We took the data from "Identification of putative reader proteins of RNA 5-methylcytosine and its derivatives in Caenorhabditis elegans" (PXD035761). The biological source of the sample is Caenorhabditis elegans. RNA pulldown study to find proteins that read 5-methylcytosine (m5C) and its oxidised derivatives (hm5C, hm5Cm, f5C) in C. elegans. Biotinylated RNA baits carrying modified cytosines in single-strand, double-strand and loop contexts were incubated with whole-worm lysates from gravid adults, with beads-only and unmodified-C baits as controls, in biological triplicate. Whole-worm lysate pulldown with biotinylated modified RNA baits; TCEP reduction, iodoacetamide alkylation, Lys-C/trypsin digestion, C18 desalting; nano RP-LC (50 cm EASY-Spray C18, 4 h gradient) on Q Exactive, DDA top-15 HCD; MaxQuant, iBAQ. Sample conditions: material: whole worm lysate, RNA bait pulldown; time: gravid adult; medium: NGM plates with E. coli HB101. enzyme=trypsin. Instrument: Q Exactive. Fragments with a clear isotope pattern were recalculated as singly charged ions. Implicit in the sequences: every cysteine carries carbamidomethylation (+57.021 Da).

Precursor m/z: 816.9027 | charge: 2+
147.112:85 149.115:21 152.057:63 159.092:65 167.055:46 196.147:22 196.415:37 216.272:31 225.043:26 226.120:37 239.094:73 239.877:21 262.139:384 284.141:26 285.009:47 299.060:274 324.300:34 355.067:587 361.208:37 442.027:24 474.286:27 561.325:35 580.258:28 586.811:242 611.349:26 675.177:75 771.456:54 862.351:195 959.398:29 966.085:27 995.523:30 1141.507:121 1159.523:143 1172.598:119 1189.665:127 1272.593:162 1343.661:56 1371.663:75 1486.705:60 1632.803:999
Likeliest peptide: [Formyl]-NWDFRDPISLVDK (prob. 90%)
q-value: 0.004 | Taxon: Caenorhabditis elegans | Neutral mass: 1631.791 Da
Marked peaks: 1632.803 is parent, 262.139 is y2, 586.811 is y10-NH3²⁺, 862.351 is b6, 1272.593 is b10, 1159.523 is b9, 1189.665 is y10, 1141.507 is b9-H2O, 147.112 is y1, 1371.663 is b11, 159.092 is immonium W, 1486.705 is b12, 771.456 is y7, 361.208 is y3, 561.325 is y5, 959.398 is b7, 580.258 is b9²⁺, 474.286 is y4